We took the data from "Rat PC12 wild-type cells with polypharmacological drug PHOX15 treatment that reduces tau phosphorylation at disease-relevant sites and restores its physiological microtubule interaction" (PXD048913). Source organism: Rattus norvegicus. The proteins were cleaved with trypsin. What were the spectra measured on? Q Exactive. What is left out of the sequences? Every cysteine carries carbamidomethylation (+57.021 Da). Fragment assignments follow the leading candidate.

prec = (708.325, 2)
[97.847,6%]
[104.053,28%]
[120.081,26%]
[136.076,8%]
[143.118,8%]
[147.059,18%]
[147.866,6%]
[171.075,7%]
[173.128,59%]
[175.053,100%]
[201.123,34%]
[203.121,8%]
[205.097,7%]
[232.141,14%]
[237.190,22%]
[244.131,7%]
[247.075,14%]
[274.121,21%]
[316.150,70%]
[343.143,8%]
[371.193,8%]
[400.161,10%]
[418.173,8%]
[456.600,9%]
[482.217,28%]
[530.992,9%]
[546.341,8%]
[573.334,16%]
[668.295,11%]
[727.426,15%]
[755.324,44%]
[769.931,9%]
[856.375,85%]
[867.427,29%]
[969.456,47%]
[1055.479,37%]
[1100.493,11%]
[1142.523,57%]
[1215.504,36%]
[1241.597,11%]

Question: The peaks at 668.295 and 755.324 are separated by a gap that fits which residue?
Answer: Measured gap 87.029 versus residue mass 87.032: a match to serine (S).

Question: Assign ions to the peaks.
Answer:
ion	m/z
y3	482.217
y4	668.295
y5	755.324
y6	856.375
y7	969.456
y8	1100.493
b2	201.123
b3	316.150
a2	173.128
internal DM	247.075
M immonium	104.053
F immonium	120.081

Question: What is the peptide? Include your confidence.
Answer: SLDMLTSWFCR
ID confidence: 99%